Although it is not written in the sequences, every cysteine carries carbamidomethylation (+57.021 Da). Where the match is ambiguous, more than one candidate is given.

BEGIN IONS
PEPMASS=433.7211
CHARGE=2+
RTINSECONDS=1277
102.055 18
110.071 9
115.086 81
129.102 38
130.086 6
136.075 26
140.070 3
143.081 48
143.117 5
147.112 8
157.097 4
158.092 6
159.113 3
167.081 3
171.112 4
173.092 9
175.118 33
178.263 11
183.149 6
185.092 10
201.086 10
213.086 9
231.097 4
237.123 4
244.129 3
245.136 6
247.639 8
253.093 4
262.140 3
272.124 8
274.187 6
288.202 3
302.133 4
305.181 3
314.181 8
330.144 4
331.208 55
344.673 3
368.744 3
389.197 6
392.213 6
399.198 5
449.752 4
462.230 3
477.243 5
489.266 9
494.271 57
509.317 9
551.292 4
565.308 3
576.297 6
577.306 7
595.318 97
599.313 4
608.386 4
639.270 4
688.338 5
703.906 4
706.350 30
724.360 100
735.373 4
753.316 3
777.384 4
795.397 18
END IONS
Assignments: 175.118 (y1), 274.187 (y2), 331.208 (y3), 494.271 (y4), 247.639 (y4^2+), 595.318 (y5), 724.360 (y6), 795.397 (y7), 143.081 (b2), 272.124 (b3), 158.092 (y1-NH3), 314.181 (y3-NH3), 477.243 (y4-NH3), 577.306 (y5-H2O), 706.350 (y6-H2O), 777.384 (y7-H2O), 389.197 (y7-H2O^2+), 115.086 (a2), 244.129 (a3), 129.102 (int(GV-CO)), 157.097 (int(GV)), 173.092 (int(AE-CO)), 201.086 (int(AE)), 213.086 (int(ET-H2O)), 231.097 (int(ET)), 302.133 (int(AET)), 102.055 (imm. E), 136.075 (imm. Y)
Candidate: AAETYGVR
Reliability: confident, 99%
Modified residues: none
Chemical formula: C37H59N11O13
Mass error: -2.0 ppm
Intensity explained: 80%
Cleavages seen: 7 of 7
Measured neutral mass: 865.428 Da
Order not fixed by the main ion series: none

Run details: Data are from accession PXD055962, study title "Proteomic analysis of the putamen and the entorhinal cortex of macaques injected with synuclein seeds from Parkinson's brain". Sample conditions: organism: Papio (baboon). Proteins were proteolysed with trypsin. Measured on Orbitrap Fusion Lumos (HCD).